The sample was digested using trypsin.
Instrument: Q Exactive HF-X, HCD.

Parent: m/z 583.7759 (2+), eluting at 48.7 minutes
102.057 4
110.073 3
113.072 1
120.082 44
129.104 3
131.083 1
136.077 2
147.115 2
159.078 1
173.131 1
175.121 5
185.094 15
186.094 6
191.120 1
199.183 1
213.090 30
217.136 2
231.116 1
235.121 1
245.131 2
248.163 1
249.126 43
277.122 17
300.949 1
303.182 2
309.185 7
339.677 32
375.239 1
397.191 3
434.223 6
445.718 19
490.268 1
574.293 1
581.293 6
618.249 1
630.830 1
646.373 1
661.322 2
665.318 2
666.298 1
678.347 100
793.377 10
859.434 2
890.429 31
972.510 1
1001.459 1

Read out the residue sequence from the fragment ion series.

Given a precursor m/z of 583.7759 and a charge of 2+, the neutral mass equals 1165.537 Da.

y ladder (C-terminus first), start = water + proton (19.018):
y1 175.121: +156.103 = R
y2 303.182: +128.061 = Q
y3 434.223: +131.041 = M
y4 581.293: +147.070 = F
y5 678.347: +97.054 = P
y6 793.377: +115.030 = D
y7 890.429: +97.052 = P
From the last y ion up to MH+: 276.12 = a gap that fits E + F (order open)

Reading, N- to C-terminus: [276.12]PDPFMQR (unresolved stretches are given as masses).

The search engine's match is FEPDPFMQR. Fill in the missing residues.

Gap 276.12 -> FE (276.111)
The whole peptide comes to 1165.523 Da, against 1165.537 measured.

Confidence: confident
Annotation: 102.057 -> immonium E, 120.082 -> immonium F, 175.121 -> y1, 185.094 -> internal PD-28, 213.090 -> internal PD, 217.136 -> internal PF-28, 245.131 -> internal PF, 249.126 -> a2, 277.122 -> b2, 303.182 -> y2, 339.677 -> y5^2+, 397.191 -> y6^2+, 434.223 -> y3, 445.718 -> y7^2+, 581.293 -> y4, 661.322 -> y5-17, 678.347 -> y5, 793.377 -> y6, 890.429 -> y7, 1001.459 -> y8-18